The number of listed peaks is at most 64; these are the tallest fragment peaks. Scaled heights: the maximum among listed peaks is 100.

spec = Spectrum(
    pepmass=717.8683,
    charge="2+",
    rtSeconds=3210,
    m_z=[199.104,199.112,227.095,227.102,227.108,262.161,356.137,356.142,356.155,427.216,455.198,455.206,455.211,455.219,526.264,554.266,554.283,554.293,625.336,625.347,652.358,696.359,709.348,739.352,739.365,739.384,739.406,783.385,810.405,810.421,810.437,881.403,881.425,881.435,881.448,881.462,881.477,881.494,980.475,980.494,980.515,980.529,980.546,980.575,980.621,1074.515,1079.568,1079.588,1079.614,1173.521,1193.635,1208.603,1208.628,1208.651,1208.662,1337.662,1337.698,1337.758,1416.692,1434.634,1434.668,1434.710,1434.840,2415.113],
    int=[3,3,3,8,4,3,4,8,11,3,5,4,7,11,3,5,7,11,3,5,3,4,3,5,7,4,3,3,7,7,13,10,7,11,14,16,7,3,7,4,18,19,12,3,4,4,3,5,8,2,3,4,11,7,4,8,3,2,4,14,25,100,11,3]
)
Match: PEEVVAASYQVSR
Probability correct: 99%
Elemental formula: C62H99N17O22
Monoisotopic mass: 1433.7151 Da
Precursor error: +4.9 ppm
Bond coverage: 9 of 12
Observed mass: 1433.722 Da
Termini: one end was not made by the enzyme
Stretches of unproven order: Y9-Q10, V11-R13
What each peak is:
* 980.515 = y9
* 881.448 = y8
* 1208.628 = y11
* 1337.662 = y12
* 356.142 = b3
* 227.102 = b2
* 810.405 = y7
* 554.283 = b5
* 739.365 = y6
* 455.211 = b4
* 1079.588 = y10
* 1074.515 = b10
* 696.359 = b7
* 427.216 = a4
* 709.348 = p-NH3++
* 783.385 = b8
* 199.104 = a2

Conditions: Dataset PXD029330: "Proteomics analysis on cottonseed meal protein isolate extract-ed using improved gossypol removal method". Species of origin: Gossypium hirsutum. Proteolysis was carried out with trypsin. For these measurements the instrument was TripleTOF 6600.